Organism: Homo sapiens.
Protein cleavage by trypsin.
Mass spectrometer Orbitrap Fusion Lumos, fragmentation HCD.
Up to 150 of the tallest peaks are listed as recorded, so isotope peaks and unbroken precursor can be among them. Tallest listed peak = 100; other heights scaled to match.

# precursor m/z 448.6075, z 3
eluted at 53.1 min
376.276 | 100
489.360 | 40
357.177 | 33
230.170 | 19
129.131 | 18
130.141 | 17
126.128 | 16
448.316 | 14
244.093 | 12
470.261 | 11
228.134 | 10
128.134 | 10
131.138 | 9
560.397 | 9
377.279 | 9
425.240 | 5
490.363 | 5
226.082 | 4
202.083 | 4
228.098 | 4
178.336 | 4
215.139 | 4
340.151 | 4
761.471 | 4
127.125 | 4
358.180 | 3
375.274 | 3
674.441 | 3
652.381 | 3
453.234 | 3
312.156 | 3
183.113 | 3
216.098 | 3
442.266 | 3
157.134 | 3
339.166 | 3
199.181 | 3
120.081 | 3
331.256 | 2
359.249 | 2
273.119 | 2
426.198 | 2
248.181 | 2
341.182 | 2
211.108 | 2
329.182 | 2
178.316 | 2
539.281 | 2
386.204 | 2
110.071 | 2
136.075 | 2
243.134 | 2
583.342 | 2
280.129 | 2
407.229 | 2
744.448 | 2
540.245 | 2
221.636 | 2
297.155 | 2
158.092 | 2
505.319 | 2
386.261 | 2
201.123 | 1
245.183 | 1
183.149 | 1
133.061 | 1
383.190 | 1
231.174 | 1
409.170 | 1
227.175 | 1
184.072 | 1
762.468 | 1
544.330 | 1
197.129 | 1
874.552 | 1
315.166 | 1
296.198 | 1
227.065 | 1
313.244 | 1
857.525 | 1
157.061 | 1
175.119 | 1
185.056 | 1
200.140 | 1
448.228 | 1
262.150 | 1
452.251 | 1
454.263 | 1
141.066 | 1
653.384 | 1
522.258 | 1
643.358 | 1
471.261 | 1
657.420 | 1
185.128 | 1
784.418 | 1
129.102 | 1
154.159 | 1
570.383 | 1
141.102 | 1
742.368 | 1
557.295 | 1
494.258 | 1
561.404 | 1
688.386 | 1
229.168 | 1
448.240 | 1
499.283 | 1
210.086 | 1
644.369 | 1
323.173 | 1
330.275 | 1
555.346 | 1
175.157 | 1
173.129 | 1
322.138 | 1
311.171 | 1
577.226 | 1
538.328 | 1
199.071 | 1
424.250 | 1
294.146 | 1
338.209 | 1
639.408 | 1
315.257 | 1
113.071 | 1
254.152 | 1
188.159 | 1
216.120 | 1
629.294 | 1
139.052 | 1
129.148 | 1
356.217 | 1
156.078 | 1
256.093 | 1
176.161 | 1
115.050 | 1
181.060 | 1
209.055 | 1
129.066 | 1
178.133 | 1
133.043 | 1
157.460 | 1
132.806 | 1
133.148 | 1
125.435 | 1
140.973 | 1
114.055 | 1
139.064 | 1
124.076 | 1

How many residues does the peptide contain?
10 residues.

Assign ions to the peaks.
y1 (376.276) | y2 (489.360) | y2 2+ (245.183) | y3 (560.397) | y4 (674.441) | y5 (761.471) | y6 (874.552) | b2 (228.134) | b3 (357.177) | b4 (470.261) | b5 (583.342) | b7 (784.418) | y1-NH3 (359.249) | y4-NH3 (657.420) | y5-NH3 (744.448) | y6-NH3 (857.525) | b2-NH3 (211.108) | b3-H2O (339.166) | b3-NH3 (340.151) | b4-H2O (452.251) | b4-NH3 (453.234) | a2 (200.140) | a3 (329.182) | a4 (442.266) | int AL-CO (157.134) | int LS-CO (173.129) | int LS-H2O (183.113) | int SN-H2O (184.072) | int AL (185.128) | int IL-CO (199.181) | int LS (201.123) | int SN (202.083) | int EI-CO (215.139) | int NE-CO (216.098) | int NE-H2O (226.082) | int IL (227.175) | int EI (243.134) | int NE (244.093) | int SNA (273.119) | int LSN-H2O (297.155) | int LSN (315.166) | int EIL-H2O (338.209) | int EIL (356.217) | int LSNA (386.204) | intact tag (230.170) | reporter ion (126.128) | reporter ion (127.125) | reporter ion (128.134) | reporter ion (129.131) | reporter ion (130.141) | reporter ion (131.138) | intact tag M+1 (231.174) | b3 M+1 (358.180) | y1 M+1 (377.279) | b4 M+1 (471.261) | y2 M+1 (490.363) | y3 M+1 (561.404) | y5 M+1 (762.468)

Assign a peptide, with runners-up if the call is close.
1. INEILSNALK(+229.16) (firm)

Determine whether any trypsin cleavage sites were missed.
Missed sites: 0.

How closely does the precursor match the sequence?
-1.2 ppm, based on a calculated m/z of 448.6080.